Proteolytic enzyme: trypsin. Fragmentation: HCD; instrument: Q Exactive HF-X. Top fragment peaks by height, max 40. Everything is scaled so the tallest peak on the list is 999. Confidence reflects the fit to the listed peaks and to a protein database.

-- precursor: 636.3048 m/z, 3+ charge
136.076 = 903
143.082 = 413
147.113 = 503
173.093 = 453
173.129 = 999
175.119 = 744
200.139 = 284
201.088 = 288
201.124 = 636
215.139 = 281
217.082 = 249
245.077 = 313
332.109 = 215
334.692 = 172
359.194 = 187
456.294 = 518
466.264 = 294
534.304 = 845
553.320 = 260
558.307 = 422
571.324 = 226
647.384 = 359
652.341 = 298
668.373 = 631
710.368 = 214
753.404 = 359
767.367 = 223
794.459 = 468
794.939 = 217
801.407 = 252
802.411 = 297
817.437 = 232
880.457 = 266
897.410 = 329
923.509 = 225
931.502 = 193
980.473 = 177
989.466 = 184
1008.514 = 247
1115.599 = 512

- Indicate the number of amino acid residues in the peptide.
  16 amino acid residues.

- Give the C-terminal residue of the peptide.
  Arginine, symbol R.

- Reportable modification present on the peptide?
  Modifications to report: none.

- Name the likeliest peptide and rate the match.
  - LSDEMSEPSHFIPYVR | very high

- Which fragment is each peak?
  a2+ at 173.129; imm(Y) at 136.076; y4+ at 534.304; y1+ at 175.119; b2+ at 201.124; y9+ at 1115.599; y6+ at 794.459; y9++ at 558.307; y5+ at 647.384; y15++ at 897.410; int DE at 245.077; y7++ at 466.264; int SE at 217.082; int SDE at 332.109; y7+ at 931.502

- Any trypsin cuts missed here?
  None were missed.

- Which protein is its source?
  Coiled-coil domain-containing protein 66 (Ccdc66, Q6NS45), residues 823 to 838.

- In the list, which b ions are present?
  b2.

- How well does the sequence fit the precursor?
  From the calculated m/z, 636.3050, an error of -0.3 ppm follows.